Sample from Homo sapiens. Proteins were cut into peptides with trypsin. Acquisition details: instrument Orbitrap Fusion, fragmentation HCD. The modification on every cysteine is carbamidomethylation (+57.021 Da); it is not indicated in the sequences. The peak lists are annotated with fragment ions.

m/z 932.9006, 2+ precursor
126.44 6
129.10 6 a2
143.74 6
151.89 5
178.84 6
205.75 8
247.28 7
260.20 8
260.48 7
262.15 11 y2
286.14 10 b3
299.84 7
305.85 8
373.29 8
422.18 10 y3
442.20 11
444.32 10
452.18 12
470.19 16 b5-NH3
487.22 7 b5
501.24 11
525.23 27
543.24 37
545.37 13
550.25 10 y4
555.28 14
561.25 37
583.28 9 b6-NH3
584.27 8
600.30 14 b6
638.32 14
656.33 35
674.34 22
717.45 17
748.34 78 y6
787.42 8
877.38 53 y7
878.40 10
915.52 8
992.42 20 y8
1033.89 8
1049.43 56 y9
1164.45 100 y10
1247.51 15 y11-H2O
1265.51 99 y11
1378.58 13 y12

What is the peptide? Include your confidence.
VGESNLTN[Deamidated]GDEPTQCSR
Probability correct: 0.99
Lower-ranked matches: none close

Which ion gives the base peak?
m/z 1164.45 is assigned as y10, that is, the last 10 residues (NGDEPTQCSR), charge 1+.